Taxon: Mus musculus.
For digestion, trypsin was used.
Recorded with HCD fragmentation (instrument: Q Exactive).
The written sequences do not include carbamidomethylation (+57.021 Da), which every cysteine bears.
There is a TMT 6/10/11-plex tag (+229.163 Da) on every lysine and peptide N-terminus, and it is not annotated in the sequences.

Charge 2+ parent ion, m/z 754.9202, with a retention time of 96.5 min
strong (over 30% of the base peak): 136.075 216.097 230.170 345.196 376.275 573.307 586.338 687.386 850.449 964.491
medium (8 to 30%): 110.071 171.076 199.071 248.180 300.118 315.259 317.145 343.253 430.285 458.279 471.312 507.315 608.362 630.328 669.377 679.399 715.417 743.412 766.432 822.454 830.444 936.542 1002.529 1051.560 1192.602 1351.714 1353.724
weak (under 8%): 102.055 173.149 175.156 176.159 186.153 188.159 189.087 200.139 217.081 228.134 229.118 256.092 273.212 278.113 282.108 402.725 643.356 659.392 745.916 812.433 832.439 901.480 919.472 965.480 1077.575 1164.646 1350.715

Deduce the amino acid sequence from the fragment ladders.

Precursor (2+) at m/z 754.9202: neutral mass 1507.826 Da.

With water plus a proton (19.018) as the starting point, the y ladder from the C-terminus reads:
y1 376.275: +357.257 = K(+229.16)
y2 507.315: +131.040 = M
y3 608.362: +101.047 = T
y4 679.399: +71.037 = A
y5 766.432: +87.033 = S
y7 936.542: +170.110 = tentatively A + V, or G + L/I, order unknown
y8 1051.560: +115.018 = D
y9 1164.646: +113.086 = L/I
Delta (MH+ - last y): 344.19 = D with the terminal +229.16

Stepping through the b ions from the N-terminus, beginning from a proton (1.007):
b1 345.196: +344.189 = D with the terminal +229.16
b2 458.279: +113.083 = L/I
b3 573.307: +115.028 = D
b4 630.328: +57.021 = G
b5 743.412: +113.084 = L/I
b6 830.444: +87.032 = S
b7 901.480: +71.036 = A
b8 1002.529: +101.049 = T
Step from the last b ion to MH+ less water: 488.29 = tentatively K(+229.16) + M, order unknown

The matched peptide is DIDGLSATMK, calculated mass 1507.832 Da. These steps cannot tell L from I.

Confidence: 99%
Fragment assignments:
230.170 tag ion
345.196 b1
376.275 y1
430.285 a2
458.279 b2
507.315 y2
573.307 b3
608.362 y3
630.328 b4
679.399 y4
715.417 a5
743.412 b5
745.916 parent-H2O++
766.432 y5
812.433 b6-H2O
830.444 b6
901.480 b7
936.542 y7
1002.529 b8
1051.560 y8
1164.646 y9